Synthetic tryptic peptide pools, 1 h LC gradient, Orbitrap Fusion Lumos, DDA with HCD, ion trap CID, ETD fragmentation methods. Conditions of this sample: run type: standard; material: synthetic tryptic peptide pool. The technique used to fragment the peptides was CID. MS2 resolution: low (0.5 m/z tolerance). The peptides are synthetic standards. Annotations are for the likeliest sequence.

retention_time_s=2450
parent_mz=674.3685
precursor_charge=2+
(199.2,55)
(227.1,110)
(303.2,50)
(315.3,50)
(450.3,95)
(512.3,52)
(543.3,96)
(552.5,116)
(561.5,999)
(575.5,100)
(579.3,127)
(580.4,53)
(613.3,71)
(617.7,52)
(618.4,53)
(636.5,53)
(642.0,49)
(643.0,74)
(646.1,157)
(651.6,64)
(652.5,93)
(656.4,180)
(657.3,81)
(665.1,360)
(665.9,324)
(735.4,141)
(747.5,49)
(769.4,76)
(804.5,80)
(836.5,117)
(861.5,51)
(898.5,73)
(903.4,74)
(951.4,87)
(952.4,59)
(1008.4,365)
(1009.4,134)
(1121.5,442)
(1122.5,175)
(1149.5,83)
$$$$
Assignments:
* 303.2 = y(3) +GAR
* 450.3 = y(4) +F
* 579.3 = y(5) +E
* 735.4 = y(7) +GV
* 836.5 = y(8) +T
* 951.4 = y(9) +D
* 1008.4 = y(10) +G
* 1121.5 = y(11) +I
* 561.5 = y(11)++
* 617.7 = y(12)++ +I
* 227.1 = b(2) +II
* 512.3 = b(5) +IGD
* 613.3 = b(6) +T
* 769.4 = b(8) +GV
* 898.5 = b(9) +E
* 552.5 = y(11)-H2O++
* 199.2 = a(2)
* 665.1 = precursor-H2O++
* 580.4 = y(5) M+1
* 952.4 = y(9) M+1
* 1009.4 = y(10) M+1
* 1122.5 = y(11) M+1
Sequences that fit:
1) IIIGDTGVEFGAR: 99%
Mods: none; Chemical formula: C60H98N16O19; Error: +2.2 ppm; Bond coverage: 9 of 12; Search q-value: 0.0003